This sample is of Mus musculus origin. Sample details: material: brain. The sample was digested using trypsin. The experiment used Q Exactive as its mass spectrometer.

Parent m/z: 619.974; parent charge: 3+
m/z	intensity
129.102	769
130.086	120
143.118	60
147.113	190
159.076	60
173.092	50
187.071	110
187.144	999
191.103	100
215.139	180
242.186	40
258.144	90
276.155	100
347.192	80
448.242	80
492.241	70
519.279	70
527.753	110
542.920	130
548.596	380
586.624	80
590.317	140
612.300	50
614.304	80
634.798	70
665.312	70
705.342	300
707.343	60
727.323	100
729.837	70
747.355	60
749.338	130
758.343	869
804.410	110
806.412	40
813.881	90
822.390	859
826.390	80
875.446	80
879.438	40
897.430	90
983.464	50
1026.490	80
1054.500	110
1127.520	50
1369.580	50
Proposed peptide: TLKGETTTEAVDAATAEK with a sodium ion in place of a proton (+21.982 Da) (unlocalised)
Match probability: 90%
Protein's organism: Streptococcus sp.
Assigned peaks:
187.144  a2
758.343  y15^2+
822.390  y16^2+
129.102  y1-18
548.596  y16^3+
705.342  y7
147.113  y1
215.139  b2
590.317  y6
749.338  y15-18^2+
130.086  y1-17
187.071  int. GE
527.753  b10^2+
804.410  y8
1054.500  b10
276.155  y2
258.144  y2-18
813.881  y16-17^2+
347.192  y3
448.242  y4
614.304  parent-17^3+
875.446  y9
492.241  b9^2+
519.279  y5
634.798  b12^2+
665.312  y13^2+
729.837  y14^2+
159.076  int. GE-28
747.355  b15-18^2+
173.092  int. AT
983.464  b9
1127.520  y11
242.186  int. LK